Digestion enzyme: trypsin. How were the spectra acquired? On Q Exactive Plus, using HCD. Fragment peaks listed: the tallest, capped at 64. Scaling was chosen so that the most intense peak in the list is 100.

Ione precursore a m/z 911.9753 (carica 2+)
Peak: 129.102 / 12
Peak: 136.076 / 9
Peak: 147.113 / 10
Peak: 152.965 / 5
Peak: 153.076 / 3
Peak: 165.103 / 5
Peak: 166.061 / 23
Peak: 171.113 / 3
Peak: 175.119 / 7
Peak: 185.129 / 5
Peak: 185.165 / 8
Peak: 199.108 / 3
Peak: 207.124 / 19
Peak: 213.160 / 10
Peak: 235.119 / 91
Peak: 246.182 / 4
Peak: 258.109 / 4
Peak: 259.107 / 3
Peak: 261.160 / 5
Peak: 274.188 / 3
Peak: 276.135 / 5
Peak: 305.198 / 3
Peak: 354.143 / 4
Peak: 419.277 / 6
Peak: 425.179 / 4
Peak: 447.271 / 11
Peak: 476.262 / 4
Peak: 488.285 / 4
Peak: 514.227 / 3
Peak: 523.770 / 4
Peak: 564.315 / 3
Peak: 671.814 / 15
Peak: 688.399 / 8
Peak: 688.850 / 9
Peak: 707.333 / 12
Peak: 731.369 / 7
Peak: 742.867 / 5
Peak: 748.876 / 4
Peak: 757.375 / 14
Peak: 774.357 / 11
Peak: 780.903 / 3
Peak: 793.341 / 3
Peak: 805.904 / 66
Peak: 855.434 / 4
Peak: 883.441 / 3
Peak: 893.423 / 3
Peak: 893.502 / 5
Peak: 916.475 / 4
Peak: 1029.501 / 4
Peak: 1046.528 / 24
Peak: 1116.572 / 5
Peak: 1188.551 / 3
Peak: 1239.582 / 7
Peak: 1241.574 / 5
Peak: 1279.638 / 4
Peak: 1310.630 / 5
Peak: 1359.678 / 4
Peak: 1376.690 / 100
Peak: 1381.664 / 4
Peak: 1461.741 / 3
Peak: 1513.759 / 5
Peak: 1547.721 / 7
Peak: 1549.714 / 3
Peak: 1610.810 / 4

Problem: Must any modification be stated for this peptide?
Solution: Yes, the peptide bears N-ethylmaleimide on C7.

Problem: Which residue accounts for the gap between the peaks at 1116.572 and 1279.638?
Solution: Subtraction gives 163.066, which matches the residue mass of tyrosine (Y) (163.063).

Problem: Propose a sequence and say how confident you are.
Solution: LVPHPYC[+125.0477]SISLNQVK (prob. 99%)

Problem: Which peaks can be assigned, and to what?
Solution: 1376.690: y11; 235.119: int(PH); 805.904: y13(2+); 207.124: int(PH-CO); 757.375: y12(2+); 129.102: y1-H2O; 447.271: b4; 147.113: y1; 213.160: b2; 688.850: y11(2+); 136.076: imm Y; 185.165: a2; 688.399: y6; 419.277: a4; 1116.572: y9; 1513.759: y12; 1279.638: y10; 855.434: y14(2+); 1610.810: y13; 246.182: y2; 488.285: y4

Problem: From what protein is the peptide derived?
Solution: GH13542p (vap, Q8IR23), residues 518 to 532.

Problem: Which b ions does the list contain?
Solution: b2 and b4.

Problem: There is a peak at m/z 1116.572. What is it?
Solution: At m/z 1116.572: y9, corresponding to the last 9 residues (CSISLNQVK), charge 1+.